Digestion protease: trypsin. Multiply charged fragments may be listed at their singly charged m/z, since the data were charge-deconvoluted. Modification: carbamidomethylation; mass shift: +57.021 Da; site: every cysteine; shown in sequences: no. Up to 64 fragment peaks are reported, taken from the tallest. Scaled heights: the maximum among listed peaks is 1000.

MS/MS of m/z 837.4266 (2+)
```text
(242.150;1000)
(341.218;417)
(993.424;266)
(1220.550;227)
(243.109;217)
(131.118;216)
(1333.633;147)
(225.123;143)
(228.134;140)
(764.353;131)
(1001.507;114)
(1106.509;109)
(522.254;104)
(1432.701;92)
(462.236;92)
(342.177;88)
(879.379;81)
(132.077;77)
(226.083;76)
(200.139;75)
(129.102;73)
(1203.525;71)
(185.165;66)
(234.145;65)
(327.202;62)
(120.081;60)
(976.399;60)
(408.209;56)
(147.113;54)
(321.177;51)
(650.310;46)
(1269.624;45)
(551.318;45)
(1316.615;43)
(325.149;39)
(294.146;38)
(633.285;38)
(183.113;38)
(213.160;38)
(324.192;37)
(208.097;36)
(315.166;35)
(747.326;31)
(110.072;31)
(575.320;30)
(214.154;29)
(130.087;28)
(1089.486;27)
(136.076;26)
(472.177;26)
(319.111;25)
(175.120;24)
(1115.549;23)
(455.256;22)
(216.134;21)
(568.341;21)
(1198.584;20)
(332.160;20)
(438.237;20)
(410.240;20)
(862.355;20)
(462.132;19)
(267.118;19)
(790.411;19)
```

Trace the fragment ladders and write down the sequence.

Precursor m/z 837.4266, charge 2+, neutral mass 1672.839 Da.

y series read C-terminus first; origin at water plus a proton (19.018):
y1 147.113: +128.095 = K
y2 234.145: +87.032 = S
y3 321.177: +87.032 = S
y4 408.209: +87.032 = S
y5 522.254: +114.045 = N
y6 650.310: +128.056 = Q
y7 764.353: +114.043 = N
y8 879.379: +115.026 = D
y9 993.424: +114.045 = N
y10 1106.509: +113.085 = L/I
y11 1220.550: +114.041 = N
y12 1333.633: +113.083 = L/I
y13 1432.701: +99.068 = V
Remaining mass between the last y ion and MH+: 241.14 = a gap that fits L/I + Q (order open)

From a start of one proton (1.007), the b ions read from the N-terminal end:
b2 242.150: +241.143 = a gap that fits L/I + Q (order open)
b3 341.218: +99.068 = V
b5 568.341: +227.123 = a gap that fits A + R, or L/I + N, or Q + V (order open)

These steps get as far as [241.143]VLNLNDNQNSSSK, leaving the gaps open. Read L as L or I.

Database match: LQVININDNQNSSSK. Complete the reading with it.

241.143 = LQ (calculated 241.143)
Calculated mass 1672.838 Da; observed 1672.839 Da.

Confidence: 99%
Ions assigned:
ion	m/z
y1-H2O+	129.102
y1-NH3+	130.087
y1+	147.113
int. VI-CO	185.165
int. QV-CO	200.139
int. VI	213.160
a2+	214.154
y2-H2O+	216.134
b2-NH3+	225.123
int. QV	228.134
y2+	234.145
b2+	242.150
int. NQ	243.109
y3+	321.177
b3-NH3+	324.192
int. VIN	327.202
b3+	341.218
int. NIN	342.177
y4+	408.209
int. NDNQ	472.177
y5+	522.254
b5-NH3+	551.318
b5+	568.341
y6-NH3+	633.285
y6+	650.310
y7-NH3+	747.326
y7+	764.353
y8-NH3+	862.355
y8+	879.379
y9-NH3+	976.399
y9+	993.424
y10-NH3+	1089.486
y10+	1106.509
y11-NH3+	1203.525
y11+	1220.550
y12-NH3+	1316.615
y12+	1333.633
y13+	1432.701